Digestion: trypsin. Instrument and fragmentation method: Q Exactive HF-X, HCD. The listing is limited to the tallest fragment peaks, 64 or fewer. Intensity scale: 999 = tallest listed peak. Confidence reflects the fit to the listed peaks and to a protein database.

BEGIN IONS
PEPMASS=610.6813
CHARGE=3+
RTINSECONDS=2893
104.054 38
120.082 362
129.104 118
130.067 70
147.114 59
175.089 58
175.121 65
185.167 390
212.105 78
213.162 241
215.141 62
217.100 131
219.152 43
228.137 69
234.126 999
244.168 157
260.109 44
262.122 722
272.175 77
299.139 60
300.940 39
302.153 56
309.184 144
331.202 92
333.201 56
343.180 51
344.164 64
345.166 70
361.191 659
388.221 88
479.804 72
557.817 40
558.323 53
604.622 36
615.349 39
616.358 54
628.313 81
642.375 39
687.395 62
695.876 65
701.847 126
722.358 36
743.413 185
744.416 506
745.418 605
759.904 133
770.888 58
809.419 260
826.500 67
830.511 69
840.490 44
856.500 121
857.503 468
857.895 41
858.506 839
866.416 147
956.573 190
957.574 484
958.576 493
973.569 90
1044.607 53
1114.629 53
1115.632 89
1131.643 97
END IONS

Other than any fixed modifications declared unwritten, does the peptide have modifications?
No reportable modification.

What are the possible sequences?
IVVGAMQSAFALNQKPR (confidence 99%)

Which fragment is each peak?
  104.054 M immonium
  120.082 F immonium
  175.121 y1
  185.167 a2
  213.162 b2
  272.175 y2
  642.375 y5
  695.876 y12++
  759.904 y14++
  826.500 y7
  973.569 y8
  1044.607 y9
  1131.643 y10

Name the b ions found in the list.
b2.

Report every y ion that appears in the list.
y1, y2, y5, y7, y8, y9, y10, y12 and y14.

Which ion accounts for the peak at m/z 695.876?
The signal at m/z 695.876 corresponds to y12++, namely the last 12 residues (MQSAFALNQKPR), charge 2+.